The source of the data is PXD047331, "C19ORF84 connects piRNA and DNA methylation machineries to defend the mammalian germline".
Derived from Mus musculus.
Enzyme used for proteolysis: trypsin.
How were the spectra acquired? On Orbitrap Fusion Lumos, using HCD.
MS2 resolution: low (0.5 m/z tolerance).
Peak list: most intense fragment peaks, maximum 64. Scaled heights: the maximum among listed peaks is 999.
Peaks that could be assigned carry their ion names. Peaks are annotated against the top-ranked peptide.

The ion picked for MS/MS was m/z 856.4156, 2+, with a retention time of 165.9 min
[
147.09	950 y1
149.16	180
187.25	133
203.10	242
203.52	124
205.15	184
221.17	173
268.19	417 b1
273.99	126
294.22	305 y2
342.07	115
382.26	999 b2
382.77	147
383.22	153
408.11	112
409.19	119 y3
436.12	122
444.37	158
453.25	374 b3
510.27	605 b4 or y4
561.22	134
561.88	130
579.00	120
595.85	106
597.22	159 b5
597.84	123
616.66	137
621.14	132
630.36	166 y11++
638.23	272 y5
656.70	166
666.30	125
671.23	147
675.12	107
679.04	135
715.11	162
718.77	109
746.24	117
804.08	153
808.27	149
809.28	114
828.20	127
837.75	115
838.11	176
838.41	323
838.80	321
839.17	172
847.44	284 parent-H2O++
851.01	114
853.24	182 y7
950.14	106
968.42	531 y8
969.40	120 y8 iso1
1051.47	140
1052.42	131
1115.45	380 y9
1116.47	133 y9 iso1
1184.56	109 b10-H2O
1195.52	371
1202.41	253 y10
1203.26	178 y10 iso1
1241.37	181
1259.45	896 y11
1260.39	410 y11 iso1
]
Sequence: (+210.20)-GNAGSM(+15.99)DSQQTDFK
How sure: fairly high, 90%
Mass error: +1.9 ppm
Matched intensity: 54%
Cleavages seen: 11 of 13
Taxon: Mus musculus